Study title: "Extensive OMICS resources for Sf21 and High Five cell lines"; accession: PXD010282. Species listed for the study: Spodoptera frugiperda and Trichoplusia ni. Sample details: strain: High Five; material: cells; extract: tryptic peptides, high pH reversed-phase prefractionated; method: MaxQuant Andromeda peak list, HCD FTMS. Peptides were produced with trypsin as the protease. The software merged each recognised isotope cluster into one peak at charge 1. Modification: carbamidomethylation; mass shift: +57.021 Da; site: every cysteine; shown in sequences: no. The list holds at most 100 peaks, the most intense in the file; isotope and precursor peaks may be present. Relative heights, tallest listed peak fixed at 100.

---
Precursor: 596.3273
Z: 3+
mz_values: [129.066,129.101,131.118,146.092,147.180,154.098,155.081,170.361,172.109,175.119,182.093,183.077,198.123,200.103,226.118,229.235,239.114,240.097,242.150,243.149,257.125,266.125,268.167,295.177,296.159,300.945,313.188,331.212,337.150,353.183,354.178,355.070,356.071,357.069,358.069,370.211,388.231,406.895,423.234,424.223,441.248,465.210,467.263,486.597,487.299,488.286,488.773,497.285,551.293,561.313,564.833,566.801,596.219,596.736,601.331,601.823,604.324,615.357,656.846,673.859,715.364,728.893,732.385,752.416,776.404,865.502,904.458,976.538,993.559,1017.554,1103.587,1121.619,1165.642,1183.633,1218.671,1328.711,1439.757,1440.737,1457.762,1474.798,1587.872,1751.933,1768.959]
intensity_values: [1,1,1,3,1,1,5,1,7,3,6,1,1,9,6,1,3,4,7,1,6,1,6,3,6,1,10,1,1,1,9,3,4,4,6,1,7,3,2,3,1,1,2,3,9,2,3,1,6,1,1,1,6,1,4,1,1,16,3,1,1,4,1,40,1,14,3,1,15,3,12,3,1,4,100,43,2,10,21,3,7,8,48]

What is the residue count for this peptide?
16 residues in total.

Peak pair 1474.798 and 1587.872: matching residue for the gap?
Delta = 113.074; match: leucine or isoleucine (L/I) (residue mass 113.084).

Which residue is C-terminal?
Arginine (R).

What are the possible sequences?
QAIQQPQQIHQVGGVR (0.99)

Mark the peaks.
y1 = 175.119 | y3 = 331.212 | y4 = 388.231 | y5 = 487.299 | y6 = 615.357 | y7 = 752.416 | y8 = 865.502 | y9 = 993.559 | y9++ = 497.285 | y10 = 1121.619 | y10++ = 561.313 | y11 = 1218.671 | y13 = 1474.798 | y14 = 1587.872 | b2 = 200.103 | b3 = 313.188 | b4 = 441.248 | b13++ = 728.893 | y9-NH3 = 976.538 | y9-NH3++ = 488.773 | y11-NH3++ = 601.331 | y13-NH3 = 1457.762 | b2-H2O = 182.093 | b2-NH3 = 183.077 | b3-H2O = 295.177 | b3-NH3 = 296.159 | b4-H2O = 423.234 | b4-NH3 = 424.223 | b5-H2O = 551.293 | b7-H2O = 776.404 | b8-H2O = 904.458 | b9-H2O = 1017.554 | a2 = 172.109 | internal-QP-CO = 198.123 | internal-QP = 226.118 | internal-IQ = 242.150 | internal-QQ = 257.125 | internal-HQ = 266.125 | internal-QQP = 354.178 | internal-IQQ = 370.211 | internal-IQQP = 467.263 | internal-PQQIH = 604.324

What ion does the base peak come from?
Peak m/z 1218.671 -> y11: the last 11 residues (PQQIHQVGGVR), charge 1+.

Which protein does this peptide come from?
Uncharacterized protein LOC113492257 isoform X1 (LOC113492258, A0A7E5VB23, Trichoplusia ni), residues 648 to 663.

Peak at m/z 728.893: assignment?
The peak at m/z 728.893 comes from b13++, that is, the first 13 residues (QAIQQPQQIHQVG), charge 2+.

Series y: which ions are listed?
y1, y3, y4, y5, y6, y7, y8, y9, y10, y11, y13 and y14.